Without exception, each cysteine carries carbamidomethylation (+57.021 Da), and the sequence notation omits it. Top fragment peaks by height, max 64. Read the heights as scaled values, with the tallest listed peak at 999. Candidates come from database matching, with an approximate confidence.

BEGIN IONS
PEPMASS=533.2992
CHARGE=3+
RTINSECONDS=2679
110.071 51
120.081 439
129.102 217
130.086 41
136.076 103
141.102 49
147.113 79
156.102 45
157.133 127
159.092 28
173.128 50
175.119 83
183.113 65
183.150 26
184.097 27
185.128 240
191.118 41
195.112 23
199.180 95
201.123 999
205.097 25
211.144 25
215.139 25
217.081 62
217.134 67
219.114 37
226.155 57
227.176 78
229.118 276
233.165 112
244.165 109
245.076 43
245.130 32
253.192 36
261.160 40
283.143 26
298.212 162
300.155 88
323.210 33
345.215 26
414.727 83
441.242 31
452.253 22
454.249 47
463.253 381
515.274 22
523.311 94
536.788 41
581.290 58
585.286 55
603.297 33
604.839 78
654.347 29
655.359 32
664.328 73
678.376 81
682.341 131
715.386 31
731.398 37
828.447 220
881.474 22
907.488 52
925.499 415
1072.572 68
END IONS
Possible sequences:
1) DLALLFPPKEETPK (secure)
Mods: none
Formula: C75H120N16O22
Calculated monoisotopic mass: 1596.8763 Da
Precursor mass error: -0.3 ppm
Stretches of unproven order: D1-L2
Marked peaks:
201.123  a2
120.081  immonium F
925.499  y8
463.253  y8++
229.118  b2
185.128  int(LA)
828.447  y7
129.102  y1-H2O
298.212  int(LAL)
682.341  int(PPKEET)
157.133  int(LA-CO)
233.165  int(LF-CO)
244.165  y2
199.180  int(LL-CO)
300.155  b3
414.727  y7++
147.113  y1
227.176  int(LL)
1072.572  y9
217.134  int(FP-CO)
581.290  int(PPKEE)
226.155  y2-H2O
585.286  y5-H2O
907.488  y8-H2O
454.249  y8-H2O++
130.086  y1-NH3
536.788  y9++
261.160  int(LF)
731.398  y6
323.210  int(PPK)
603.297  y5
245.130  int(FP)
345.215  y3
195.112  int(PP)
452.253  int(PPKE)

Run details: Experimental condition: run type: standard. Fragmentation by HCD. No biological sample was used; the peptides were synthesised.